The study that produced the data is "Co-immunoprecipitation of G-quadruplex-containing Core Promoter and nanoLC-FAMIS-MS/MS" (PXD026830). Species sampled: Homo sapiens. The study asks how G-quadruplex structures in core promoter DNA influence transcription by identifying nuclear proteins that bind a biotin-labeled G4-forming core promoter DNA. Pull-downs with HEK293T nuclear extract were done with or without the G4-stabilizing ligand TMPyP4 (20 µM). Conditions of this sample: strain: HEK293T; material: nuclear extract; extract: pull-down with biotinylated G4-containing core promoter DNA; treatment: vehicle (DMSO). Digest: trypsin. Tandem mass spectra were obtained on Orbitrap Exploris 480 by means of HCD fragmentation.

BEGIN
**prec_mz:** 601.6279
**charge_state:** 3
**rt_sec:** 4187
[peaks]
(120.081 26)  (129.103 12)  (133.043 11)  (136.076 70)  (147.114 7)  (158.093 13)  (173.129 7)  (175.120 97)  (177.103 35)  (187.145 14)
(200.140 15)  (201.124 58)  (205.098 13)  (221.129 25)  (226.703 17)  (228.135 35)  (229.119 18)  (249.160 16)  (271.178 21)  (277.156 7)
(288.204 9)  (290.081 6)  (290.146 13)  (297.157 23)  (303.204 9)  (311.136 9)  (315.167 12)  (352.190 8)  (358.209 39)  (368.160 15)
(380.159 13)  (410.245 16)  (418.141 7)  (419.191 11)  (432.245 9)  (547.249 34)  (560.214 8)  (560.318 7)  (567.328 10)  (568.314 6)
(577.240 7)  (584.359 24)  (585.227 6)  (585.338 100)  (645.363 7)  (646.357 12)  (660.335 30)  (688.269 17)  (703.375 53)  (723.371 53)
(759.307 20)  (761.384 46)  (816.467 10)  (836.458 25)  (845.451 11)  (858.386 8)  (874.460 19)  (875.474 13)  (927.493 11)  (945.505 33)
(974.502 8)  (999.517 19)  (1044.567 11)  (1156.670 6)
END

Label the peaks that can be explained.
175.12: y_1 +R | 290.15: y_2 +D | 419.19: y_3 +E | 547.25: y_4 +Q | 660.34: y_5 +L | 761.38: y_6 +T | 874.46: y_7 +L | 945.51: y_8 +A | 1044.57: y_9 +V | 560.21: b_5 | 688.27: b_6 +Q | 759.31: b_7 +A | 858.39: b_8 +V | 158.09: y_1-NH3 | 927.49: y_8-H2O | 418.14: internal C[+57.0215]EQ | 133.04: Imm-C(cam)

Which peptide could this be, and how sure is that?
  AAC[+57.0215]EQQAVALTLQEDR | 0.99

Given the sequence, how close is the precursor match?
The mass error is -0.5 ppm, as the calculated m/z is 601.6282.

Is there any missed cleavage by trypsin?
There are none.

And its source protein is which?
Protein PAXX (PAXX, Q9BUH6), residues 78 to 93.